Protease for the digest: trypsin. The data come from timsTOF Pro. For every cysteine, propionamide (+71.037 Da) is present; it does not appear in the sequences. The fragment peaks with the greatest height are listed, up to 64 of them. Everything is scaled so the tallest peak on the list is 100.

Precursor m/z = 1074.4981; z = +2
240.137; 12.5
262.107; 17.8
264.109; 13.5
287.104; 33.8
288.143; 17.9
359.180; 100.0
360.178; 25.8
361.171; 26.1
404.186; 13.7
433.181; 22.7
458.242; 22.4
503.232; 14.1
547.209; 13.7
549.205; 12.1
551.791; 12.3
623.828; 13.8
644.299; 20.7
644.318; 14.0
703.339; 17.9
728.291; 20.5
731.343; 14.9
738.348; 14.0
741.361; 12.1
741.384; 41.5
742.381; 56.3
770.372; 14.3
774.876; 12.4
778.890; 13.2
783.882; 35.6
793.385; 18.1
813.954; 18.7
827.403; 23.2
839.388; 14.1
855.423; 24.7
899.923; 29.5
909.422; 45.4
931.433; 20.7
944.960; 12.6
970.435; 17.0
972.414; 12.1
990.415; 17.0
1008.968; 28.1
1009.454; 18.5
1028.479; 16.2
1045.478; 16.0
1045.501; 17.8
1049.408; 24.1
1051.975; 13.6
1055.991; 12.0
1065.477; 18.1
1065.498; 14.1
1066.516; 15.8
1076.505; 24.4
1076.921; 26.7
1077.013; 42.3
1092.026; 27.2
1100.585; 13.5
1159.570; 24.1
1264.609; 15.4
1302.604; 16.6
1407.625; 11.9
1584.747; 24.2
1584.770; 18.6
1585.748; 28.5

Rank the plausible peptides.
CIAVGESDGSIW(kyn)NPDGIDPK (90%)

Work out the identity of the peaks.
644.318: y6; 741.384: y7; 855.423: y8; 1045.501: y9; 288.143: b2; 359.180: b3; 458.242: b4; 644.299: b6; 731.343: b7; 990.415: b10; 1407.625: b13; 1028.479: y9-NH3; 972.414: b10-H2O; 1065.498: parent-H2O(2+)